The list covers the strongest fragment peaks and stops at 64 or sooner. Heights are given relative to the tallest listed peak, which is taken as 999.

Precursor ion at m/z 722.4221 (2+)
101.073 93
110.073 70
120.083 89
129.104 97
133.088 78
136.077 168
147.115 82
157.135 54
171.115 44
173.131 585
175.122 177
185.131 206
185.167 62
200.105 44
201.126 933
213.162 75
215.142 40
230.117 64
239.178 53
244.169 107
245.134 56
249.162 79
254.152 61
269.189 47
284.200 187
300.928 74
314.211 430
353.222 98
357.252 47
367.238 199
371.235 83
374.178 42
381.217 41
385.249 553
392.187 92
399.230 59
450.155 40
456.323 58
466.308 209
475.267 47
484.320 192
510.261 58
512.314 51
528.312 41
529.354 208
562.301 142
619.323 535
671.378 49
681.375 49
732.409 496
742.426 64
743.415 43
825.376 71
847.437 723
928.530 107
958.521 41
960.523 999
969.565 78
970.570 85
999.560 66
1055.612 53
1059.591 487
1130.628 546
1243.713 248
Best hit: TVIAVIDLGSNSVR (0.99)
Formula: C62H110N18O21; Theoretical neutral mass: 1442.8093 Da; Error: +14.1 ppm; Bond coverage: 10 of 13; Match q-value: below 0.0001; Stretches of unproven order: T1-V2, N11-V13
Fragment ions: 175.122 y1+, 475.267 y4+, 562.301 y5+, 619.323 y6+, 732.409 y7+, 847.437 y8+, 960.523 y9+, 1059.591 y10+, 1130.628 y11+, 1243.713 y12+, 201.126 b2+, 314.211 b3+, 385.249 b4+, 484.320 b5+, 969.565 b10+, 367.238 b4-H2O+, 466.308 b5-H2O+, 173.131 a2+, 357.252 a4+, 456.323 a5+, 157.135 internal IA-CO, 171.115 internal AV, 185.131 internal IA, 185.167 internal VI-CO, 213.162 internal VI, 284.200 internal VIA, 399.230 internal AVID, 970.570 b10+ M+1

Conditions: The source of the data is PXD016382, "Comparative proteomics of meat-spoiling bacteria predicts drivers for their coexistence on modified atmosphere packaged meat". The sample: material: bacterial cells; medium: meat simulation medium; time: exponential growth phase. Protease: trypsin. The instrument was Q Exactive HF-X, and the fragmentation method was HCD.